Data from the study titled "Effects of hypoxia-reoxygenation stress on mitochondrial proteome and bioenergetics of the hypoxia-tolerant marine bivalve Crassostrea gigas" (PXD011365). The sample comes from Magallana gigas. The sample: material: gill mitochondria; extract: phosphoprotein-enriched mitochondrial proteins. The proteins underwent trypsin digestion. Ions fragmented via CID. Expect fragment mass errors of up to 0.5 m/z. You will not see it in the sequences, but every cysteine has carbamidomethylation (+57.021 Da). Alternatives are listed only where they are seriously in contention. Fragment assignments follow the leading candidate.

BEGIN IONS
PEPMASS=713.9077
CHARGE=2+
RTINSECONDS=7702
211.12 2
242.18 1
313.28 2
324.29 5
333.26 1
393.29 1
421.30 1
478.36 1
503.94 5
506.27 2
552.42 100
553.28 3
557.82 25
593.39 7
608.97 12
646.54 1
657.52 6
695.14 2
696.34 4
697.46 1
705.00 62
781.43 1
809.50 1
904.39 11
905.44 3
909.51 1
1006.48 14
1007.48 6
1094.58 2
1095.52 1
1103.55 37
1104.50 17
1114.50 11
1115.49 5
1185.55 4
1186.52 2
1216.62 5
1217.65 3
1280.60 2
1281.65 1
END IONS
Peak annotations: [(211.12, "b2"), (324.29, "b3"), (333.26, "y2"), (503.94, "y9²⁺"), (552.42, "y10²⁺"), (608.97, "y11²⁺"), (657.52, "y12²⁺"), (705.00, "prec-H2O²⁺"), (1006.48, "y9"), (1007.48, "y9 13C"), (1094.58, "b11"), (1095.52, "b11 13C"), (1103.55, "y10"), (1104.50, "y10 13C"), (1216.62, "y11"), (1217.65, "y11 13C")]
Proposed sequence: LPLPPGAFSTLWK
Confidence: very strong, 99%
Chemical formula: C71H107N15O16; Calculated monoisotopic mass: 1425.8020 Da; Precursor error: -0.8 ppm; Explained intensity: 74%; Bonds covered: 5 of 12; Observed mass: 1425.801 Da